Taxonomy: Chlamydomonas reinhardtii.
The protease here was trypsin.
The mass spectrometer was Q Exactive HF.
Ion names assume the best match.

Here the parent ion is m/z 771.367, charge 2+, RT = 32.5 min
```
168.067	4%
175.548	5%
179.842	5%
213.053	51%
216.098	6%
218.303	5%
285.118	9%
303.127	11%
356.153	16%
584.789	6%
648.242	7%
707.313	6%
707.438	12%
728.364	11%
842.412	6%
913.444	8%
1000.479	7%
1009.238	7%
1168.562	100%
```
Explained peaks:
- 728.364: y7
- 842.412: y8 +N
- 913.444: y9 +A
- 1000.479: y10 +S
- 1168.562: y12 +PA
- 584.789: y12²⁺
- 216.098: b2 +TN
- 303.127: b3 +S
- 285.118: b3-H2O
- 356.153: b4-H2O
Best match: TNSAPASANPAQEGAR
Probability: 90%
Modifications: none
Elemental formula: C61H100N22O25
Monoisotopic mass: 1540.7230 Da
Matched intensity: 64%
Protein match: MI domain-containing protein (CHLRE_17g696250v5, A0A2K3CNL9)
Taxon: Chlamydomonas reinhardtii
Measured neutral mass: 1540.719 Da